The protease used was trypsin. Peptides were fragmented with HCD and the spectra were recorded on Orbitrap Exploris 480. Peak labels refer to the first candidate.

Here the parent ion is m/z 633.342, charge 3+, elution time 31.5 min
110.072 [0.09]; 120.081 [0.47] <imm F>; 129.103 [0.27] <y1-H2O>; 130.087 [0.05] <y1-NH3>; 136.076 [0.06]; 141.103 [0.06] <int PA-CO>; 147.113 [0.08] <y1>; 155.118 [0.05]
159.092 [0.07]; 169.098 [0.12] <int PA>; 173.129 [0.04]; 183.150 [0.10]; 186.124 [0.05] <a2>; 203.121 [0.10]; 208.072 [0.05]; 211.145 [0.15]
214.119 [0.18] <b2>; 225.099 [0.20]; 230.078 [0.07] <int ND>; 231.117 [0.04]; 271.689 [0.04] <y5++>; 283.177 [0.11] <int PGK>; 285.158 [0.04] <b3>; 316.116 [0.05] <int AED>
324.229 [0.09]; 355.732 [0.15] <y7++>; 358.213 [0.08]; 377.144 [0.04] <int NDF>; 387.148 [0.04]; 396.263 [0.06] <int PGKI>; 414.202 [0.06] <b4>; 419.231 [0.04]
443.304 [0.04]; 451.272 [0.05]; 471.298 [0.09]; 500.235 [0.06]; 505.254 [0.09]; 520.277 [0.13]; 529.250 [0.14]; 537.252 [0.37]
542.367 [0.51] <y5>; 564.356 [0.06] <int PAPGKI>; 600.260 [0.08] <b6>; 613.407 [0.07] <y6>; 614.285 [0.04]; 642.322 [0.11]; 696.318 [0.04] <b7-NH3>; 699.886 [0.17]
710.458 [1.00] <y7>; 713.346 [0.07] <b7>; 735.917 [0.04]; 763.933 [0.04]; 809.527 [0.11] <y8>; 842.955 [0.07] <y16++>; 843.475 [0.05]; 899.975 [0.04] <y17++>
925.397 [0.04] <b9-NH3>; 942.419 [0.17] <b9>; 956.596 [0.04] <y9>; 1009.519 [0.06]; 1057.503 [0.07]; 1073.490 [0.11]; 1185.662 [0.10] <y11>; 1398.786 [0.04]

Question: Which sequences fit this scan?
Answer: VNAEDAINDFVPAPGKIK, confident, 99%

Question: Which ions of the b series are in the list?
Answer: b2, b3, b4, b6, b7 and b9.

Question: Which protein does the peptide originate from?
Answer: Pyruvate carboxylase subunit A (pycA, Q6M0D0, Methanococcus maripaludis), residues 338 to 355.

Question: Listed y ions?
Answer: y1, y5, y6, y7, y8, y9, y11, y16 and y17.

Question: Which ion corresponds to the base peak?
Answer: The annotation at m/z 710.458 is y7, which stands for the last 7 residues (PAPGKIK), charge 1+.